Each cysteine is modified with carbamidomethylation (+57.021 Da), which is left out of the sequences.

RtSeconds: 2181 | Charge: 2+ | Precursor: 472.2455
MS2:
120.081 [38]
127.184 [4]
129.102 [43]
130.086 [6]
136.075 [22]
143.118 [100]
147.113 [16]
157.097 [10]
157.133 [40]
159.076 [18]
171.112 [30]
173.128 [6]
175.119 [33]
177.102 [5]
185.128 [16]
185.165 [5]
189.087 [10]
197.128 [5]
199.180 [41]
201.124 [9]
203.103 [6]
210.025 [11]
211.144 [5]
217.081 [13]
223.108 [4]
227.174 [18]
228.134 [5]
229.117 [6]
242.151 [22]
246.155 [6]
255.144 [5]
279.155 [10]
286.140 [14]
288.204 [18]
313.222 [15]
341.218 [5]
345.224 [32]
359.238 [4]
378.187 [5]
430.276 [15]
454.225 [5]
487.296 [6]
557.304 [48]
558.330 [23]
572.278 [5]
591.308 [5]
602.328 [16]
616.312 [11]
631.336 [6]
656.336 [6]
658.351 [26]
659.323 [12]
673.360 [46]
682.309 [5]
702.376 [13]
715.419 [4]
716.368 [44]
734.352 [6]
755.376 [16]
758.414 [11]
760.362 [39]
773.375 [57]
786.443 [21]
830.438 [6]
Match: GIDTPDGLR (99%)
Theoretical neutral mass: 942.4771 Da
Error: -0.6 ppm
Explained intensity: 33%
Backbone bonds with an ion: 6 of 8
Protein: Metacaspase-9 (AMC9, A0A2B4RFS4)
Protein's organism: Stylophora pistillata
Precursor neutral mass: 942.476 Da
Residues whose order the peaks leave open: G1-I2, P5-D6
Annotated peaks: 143.118 (a2), 171.112 (b2), 175.119 (y1), 279.155 (y5 2+), 286.140 (b3), 288.204 (y2), 345.224 (y3), 378.187 (y7-H2O 2+), 557.304 (y5), 658.351 (y6), 773.375 (y7)
Looks chimeric with: TGLDQAIAR/2 at m/z 472.76, with 159.076 (b2), 246.155 (y2), 359.238 (y3), 430.276 (y4), 673.360 (y6), 786.443 (y7)

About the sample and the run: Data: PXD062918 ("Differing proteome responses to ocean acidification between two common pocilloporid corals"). Sample: Stylophora pistillata. Experimental condition: material: whole body tissue; treatment: seawater pCO2 ~480 ppm (control); time: 62 days; medium: seawater at 28 C; method: Q Exactive HF, label-free. Proteolytic enzyme: trypsin. Note that fragmentation was by HCD.